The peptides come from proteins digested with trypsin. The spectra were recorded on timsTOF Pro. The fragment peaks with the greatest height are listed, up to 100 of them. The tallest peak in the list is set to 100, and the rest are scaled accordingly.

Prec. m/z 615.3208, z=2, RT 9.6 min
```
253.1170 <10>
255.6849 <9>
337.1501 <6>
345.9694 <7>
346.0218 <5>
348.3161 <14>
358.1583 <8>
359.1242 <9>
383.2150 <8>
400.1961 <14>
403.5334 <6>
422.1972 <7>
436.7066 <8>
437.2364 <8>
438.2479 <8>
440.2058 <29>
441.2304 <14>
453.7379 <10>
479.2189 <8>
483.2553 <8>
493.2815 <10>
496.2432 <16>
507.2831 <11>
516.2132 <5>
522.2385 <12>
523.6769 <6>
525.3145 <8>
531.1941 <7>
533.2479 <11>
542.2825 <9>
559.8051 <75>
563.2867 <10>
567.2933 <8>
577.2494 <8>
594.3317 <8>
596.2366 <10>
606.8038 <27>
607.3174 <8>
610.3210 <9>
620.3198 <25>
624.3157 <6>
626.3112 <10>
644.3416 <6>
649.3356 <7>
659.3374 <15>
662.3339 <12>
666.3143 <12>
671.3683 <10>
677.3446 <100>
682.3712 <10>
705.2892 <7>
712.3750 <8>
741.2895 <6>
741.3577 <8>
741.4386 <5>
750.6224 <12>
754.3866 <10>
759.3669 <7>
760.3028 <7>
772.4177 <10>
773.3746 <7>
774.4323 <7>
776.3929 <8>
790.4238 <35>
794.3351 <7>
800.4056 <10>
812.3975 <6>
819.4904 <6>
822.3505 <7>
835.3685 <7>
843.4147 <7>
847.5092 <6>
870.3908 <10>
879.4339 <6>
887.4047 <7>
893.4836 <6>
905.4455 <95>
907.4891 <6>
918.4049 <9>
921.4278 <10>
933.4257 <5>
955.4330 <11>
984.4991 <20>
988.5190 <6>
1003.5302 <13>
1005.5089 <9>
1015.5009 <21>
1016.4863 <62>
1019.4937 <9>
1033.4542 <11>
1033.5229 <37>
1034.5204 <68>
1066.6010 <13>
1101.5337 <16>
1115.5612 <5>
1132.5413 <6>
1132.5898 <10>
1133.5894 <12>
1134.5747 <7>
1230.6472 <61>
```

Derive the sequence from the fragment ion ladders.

The precursor ion at m/z 615.3208 carries charge 2+, so its neutral mass is 1228.627 Da.

y ladder (C-terminus first), start = water + proton (19.018):
y? 620.3198: +601.3020 = an unresolved gap
y? 677.3446: +57.0248 = G
y? 790.4238: +113.0792 = L/I
y? 905.4455: +115.0217 = D
y? 1033.5229: +128.0774 = Q
y? 1132.5898: +99.0669 = V
Intact peptide (MH+) less the final y ion: 97.04 = P

b ladder, read from the N-terminal end, beginning with a proton (1.007):
b? 440.2058: +439.1985 = an unresolved gap
b? 610.3210: +170.1152 = maybe A + V, or G + L/I; order not shown
b? 955.4330: +345.1120 = an unresolved gap
From the last b ion to the whole peptide (MH+ - H2O): 256.19 = a gap consistent with K + K

Combined: PVQDLG[gap 345.1120][gap 256.19]. These steps give only the mass of each gap. Read L as L or I.

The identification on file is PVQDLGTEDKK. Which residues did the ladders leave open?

TED accounts for the 345.1120 gap (calc. 345.117).
KK accounts for the 256.19 gap (calc. 256.190).
The peptide's calculated mass is 1228.630 Da.

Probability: 0.99
Peak identities:
| m/z | ion |
|---|---|
| 422.1972 | b(4)-H2O+ |
| 440.2058 | b(4)+ |
| 606.8038 | parent-NH3++ |
| 610.3210 | b(6)+ |
| 620.3198 | y(5)+ |
| 659.3374 | y(6)-H2O+ |
| 677.3446 | y(6)+ |
| 772.4177 | y(7)-H2O+ |
| 790.4238 | y(7)+ |
| 905.4455 | y(8)+ |
| 955.4330 | b(9)+ |
| 1015.5009 | y(9)-H2O+ |
| 1016.4863 | y(9)-NH3+ |
| 1033.5229 | y(9)+ |
| 1115.5612 | y(10)-NH3+ |
| 1132.5898 | y(10)+ |
| 1133.5894 | y(10)+ isotope |